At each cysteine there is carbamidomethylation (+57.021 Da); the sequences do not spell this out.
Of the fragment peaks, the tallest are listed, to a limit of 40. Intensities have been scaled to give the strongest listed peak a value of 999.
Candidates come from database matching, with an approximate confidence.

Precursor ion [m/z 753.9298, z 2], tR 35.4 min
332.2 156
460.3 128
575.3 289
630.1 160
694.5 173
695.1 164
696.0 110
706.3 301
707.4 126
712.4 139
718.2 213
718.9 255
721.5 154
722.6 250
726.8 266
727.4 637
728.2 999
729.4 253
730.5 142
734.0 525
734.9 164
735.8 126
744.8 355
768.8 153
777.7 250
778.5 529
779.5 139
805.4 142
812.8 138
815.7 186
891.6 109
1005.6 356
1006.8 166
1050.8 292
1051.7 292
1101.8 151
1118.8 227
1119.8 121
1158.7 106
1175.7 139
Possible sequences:
#1 TTSVINLGYLLGQK (90%)
Mods: none
Elemental formula: C68H115N17O21
Ion assignments: y3 332.2; b7-NH3 712.4; y6 721.5; precursor-H2O²⁺ 744.8; y7 778.5; y7 iso1 779.5; y8 891.6; y9 1005.6; y9 iso1 1006.8; y10 1118.8; y10 iso1 1119.8; b11-NH3 1158.7; b11 1175.7

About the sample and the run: Species of origin: Eubacterium limosum. Conditions of this sample: strain: ATCC 8486; material: cells; medium: defined medium with 50 mM proline betaine; treatment: growth substrate proline betaine. Proteolysis was carried out with trypsin. Analysis was carried out on Orbitrap Fusion. Fragment tolerance: 0.5 m/z.